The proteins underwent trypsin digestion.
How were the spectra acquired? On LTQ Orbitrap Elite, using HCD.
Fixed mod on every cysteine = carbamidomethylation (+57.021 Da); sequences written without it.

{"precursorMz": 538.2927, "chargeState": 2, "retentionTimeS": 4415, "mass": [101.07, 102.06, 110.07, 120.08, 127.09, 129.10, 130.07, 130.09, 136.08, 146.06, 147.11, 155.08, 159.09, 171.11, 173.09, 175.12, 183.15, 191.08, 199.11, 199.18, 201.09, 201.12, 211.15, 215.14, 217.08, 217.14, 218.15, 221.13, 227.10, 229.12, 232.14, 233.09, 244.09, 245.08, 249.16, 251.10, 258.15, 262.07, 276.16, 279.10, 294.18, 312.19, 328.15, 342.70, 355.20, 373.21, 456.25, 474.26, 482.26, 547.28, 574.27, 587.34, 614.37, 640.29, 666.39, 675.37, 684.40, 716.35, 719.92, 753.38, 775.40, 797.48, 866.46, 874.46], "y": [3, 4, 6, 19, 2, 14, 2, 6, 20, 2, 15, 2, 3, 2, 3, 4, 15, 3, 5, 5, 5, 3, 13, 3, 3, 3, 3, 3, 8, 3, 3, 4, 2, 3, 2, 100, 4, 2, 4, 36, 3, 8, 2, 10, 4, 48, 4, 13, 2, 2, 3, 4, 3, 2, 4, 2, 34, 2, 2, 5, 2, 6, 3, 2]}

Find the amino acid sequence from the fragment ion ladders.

The precursor is at m/z 538.2927, its charge is 2+, and its neutral mass is 1074.571 Da.

y series, reading in from the C-terminus, initial value water plus a proton (19.018):
y1 147.11: +128.09 = K
y2 276.16: +129.05 = E
y3 373.21: +97.05 = P
y4 474.26: +101.05 = T
y5 587.34: +113.08 = L/I
y6 684.40: +97.06 = P
y7 797.48: +113.08 = L/I
Delta mass, final y ion to intact peptide (MH+): 278.10 = possibly D + Y, or F + M (order not shown)

From these steps alone: [278.10]LPLTPEK. I and L are not distinguished.

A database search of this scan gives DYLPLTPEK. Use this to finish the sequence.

DY weighs 278.090, for the gap of 278.10.
The peptide's calculated mass is 1074.560 Da.

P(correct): 99%
Annotation: 102.06 (imm. E); 129.10 (y1-H2O); 130.09 (y1-NH3); 136.08 (imm. Y); 147.11 (y1); 171.11 (TP-CO internal); 183.15 (LP-CO internal); 199.11 (TP internal); 211.15 (LP internal); 215.14 (LT internal); 227.10 (PE internal); 229.12 (y4-NH3++); 251.10 (a2); 258.15 (y2-H2O); 276.16 (y2); 279.10 (b2); 294.18 (PLT-H2O internal); 312.19 (PLT internal); 328.15 (TPE internal); 342.70 (y6++); 355.20 (y3-H2O); 373.21 (y3); 456.25 (y4-H2O); 474.26 (y4); 587.34 (y5); 666.39 (y6-H2O); 684.40 (y6); 797.48 (y7)